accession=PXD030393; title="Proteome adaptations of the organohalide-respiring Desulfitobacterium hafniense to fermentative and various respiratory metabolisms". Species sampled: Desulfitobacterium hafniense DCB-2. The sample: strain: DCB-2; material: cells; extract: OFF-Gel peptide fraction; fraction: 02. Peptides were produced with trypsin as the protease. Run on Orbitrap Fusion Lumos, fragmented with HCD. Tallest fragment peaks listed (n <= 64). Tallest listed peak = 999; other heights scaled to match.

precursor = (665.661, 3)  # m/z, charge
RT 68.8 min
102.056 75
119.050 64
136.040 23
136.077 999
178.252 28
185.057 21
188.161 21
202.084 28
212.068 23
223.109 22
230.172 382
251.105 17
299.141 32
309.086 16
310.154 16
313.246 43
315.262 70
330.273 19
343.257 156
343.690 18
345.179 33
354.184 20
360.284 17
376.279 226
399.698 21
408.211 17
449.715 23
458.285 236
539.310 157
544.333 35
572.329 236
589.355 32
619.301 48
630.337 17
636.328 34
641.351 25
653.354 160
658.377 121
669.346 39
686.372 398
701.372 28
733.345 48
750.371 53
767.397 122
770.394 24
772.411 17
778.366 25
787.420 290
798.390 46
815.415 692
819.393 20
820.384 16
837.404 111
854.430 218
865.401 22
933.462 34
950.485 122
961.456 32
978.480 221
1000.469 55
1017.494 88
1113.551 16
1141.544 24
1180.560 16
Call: [TMT6plex]-IDNNEYYSNNM[Dioxidation]K[TMT6plex]
Confidence: fairly confident
Modified residues: a TMT 6/10/11-plex tag on the N-terminus, dioxidation on M11 and a TMT 6/10/11-plex tag on K12 | Molecular formula: C79[13C]8H133N19[15N]2O30S | Monoisotopic mass: 1993.9457 Da | Intensity explained: 87% | Organism: Desulfitobacterium hafniense | Precursor neutral mass: 1993.961 Da
Peaks accounted for: E immonium (102.056) | Y immonium (136.077) | internal SN (202.084) | internal YS-CO (223.109) | whole tag (230.172) | internal YS (251.105) | a1 (315.262) | b1 (343.257) | y1 (376.279) | b2 (458.285) | y2 (539.310) | a3 (544.333) | b3 (572.329) | y3-NH3 (636.328) | y3 (653.354) | a4 (658.377) | b4-NH3 (669.346) | b4 (686.372) | y4-NH3 (750.371) | y4 (767.397) | a5 (787.420) | b5-NH3 (798.390) | b5 (815.415) | y5-NH3 (837.404) | y5 (854.430) | a6 (950.485) | b6-NH3 (961.456) | b6 (978.480) | y6-NH3 (1000.469) | y6 (1017.494) | a7 (1113.551) | b7 (1141.544) | y7 (1180.560)